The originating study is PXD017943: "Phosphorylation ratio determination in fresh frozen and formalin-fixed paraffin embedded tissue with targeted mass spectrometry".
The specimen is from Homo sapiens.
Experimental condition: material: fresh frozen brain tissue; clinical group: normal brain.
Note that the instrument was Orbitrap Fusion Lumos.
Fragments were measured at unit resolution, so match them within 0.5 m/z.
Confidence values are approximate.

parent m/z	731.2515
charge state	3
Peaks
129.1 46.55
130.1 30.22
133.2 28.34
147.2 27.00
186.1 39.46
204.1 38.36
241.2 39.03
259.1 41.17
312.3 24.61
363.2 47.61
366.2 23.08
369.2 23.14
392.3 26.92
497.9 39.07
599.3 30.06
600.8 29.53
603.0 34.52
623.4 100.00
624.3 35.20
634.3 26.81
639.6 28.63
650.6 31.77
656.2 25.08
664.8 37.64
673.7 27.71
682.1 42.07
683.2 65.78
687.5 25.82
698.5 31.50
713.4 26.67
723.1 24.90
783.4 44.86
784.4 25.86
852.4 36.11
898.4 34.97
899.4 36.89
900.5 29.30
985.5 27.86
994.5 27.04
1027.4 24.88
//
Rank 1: KGS(ph)LDS(ph)DNDDSDC(cam)PYSEK
Estimated confidence: medium
Other possibilities: KGSLDS(ph)DNDDS(ph)DC(cam)PYSEK (very low); KGS(ph)LDSDNDDS(ph)DC(cam)PYSEK (very low)
Too few site-determining ions to place the modification firmly.
Measured neutral mass: 2190.733 Da
Fragment assignments under the best match: 129.1 -> y1-H2O, 147.2 -> y1, 186.1 -> b2, 312.3 -> y5++, 363.2 -> y3, 392.3 -> y6++, 497.9 -> b9-H3PO4++, 623.4 -> y5, 624.3 -> y5 M+1, 656.2 -> b12-H3PO4++ or y11-H2O++, 698.5 -> precursor-H3PO4+++, 723.1 -> y12++, 783.4 -> y6, 784.4 -> y6 M+1, 898.4 -> y7, 985.5 -> y8, 994.5 -> b9-H3PO4